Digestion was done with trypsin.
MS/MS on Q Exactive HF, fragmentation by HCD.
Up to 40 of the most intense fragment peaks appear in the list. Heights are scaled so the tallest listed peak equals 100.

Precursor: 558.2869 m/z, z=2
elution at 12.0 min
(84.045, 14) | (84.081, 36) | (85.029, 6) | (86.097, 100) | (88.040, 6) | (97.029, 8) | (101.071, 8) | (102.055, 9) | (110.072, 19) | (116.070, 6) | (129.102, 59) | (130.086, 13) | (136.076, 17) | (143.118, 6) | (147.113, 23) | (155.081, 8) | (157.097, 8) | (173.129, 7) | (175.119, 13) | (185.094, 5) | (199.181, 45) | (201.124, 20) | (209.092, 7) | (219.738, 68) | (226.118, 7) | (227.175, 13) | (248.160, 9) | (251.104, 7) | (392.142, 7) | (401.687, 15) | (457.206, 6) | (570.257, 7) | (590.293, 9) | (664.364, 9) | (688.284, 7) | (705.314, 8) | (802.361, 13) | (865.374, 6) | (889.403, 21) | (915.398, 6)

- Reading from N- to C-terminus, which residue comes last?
  Lysine, i.e. K.

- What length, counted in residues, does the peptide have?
  Peptide length = 10 residues.

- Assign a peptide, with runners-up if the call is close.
  IISPDNNNTK
Assignment confidence: firm, 99%

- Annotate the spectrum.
  * 147.113 = y1
* 248.160 = y2
* 590.293 = y5
* 705.314 = y6
* 802.361 = y7
* 401.687 = y7++
* 889.403 = y8
* 227.175 = b2
* 129.102 = y1-H2O
* 130.086 = y1-NH3
* 688.284 = y6-NH3
* 199.181 = a2
* 157.097 = int. SP-CO
* 173.129 = int. IS-CO
* 185.094 = int. SP
* 201.124 = int. IS
* 84.081 = imm(K-NH3)
* 86.097 = imm(L/I)
* 88.040 = imm(D)